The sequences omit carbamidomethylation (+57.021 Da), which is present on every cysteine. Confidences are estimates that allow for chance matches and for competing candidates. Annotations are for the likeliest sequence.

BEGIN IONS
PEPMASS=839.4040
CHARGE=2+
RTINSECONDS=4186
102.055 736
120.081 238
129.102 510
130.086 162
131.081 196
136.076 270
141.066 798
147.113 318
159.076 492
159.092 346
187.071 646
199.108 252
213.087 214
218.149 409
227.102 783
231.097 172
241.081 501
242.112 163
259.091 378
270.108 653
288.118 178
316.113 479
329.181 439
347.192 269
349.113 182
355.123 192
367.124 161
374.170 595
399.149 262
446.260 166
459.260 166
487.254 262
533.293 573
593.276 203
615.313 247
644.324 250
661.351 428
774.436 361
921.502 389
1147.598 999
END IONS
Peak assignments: 147.113 (y1 +K); 218.149 (y2 +A); 347.192 (y3 +E); 446.260 (y4 +V); 533.293 (y5 +S); 661.351 (y6 +Q); 774.436 (y7 +I); 921.502 (y8 +F); 1147.598 (y10 +PE); 159.076 (b2 +GT); 288.118 (b3 +E); 129.102 (y1-H2O); 130.086 (y1-NH3); 329.181 (y3-H2O); 644.324 (y6-NH3); 141.066 (b2-H2O); 270.108 (b3-H2O); 399.149 (b4-H2O); 131.081 (a2); 199.108 (int(PE-CO)); 213.087 (int(TE-H2O)); 227.102 (int(PE)); 231.097 (int(TE)); 241.081 (int(EE-H2O)); 259.091 (int(EE)); 374.170 (int(PEF)); 487.254 (int(PEFI)); 615.313 (int(PEFIQ)); 102.055 (imm E); 120.081 (imm F)
Proposed sequence: GTEENPEFIQSVEAK, 99%
Formula: C72H112N18O28; Precursor error: +2.4 ppm; Share of listed intensity explained: 81%; Bond coverage: 11 of 14; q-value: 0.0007; Protein match: Rhodanese-like domain-containing protein 14, chloroplastic (At4g27700, Q94A65); Taxon: Arabidopsis thaliana; Neutral mass: 1676.793 Da; Specificity: one end was not made by the enzyme

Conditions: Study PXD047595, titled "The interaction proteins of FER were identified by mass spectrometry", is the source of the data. Species sampled: Arabidopsis thaliana. Experimental condition: genotype: FER-GFP transgenic; treatment: FER-GFP pull-down. The enzyme used for digestion was trypsin. Acquisition details: instrument Q Exactive Plus, fragmentation HCD.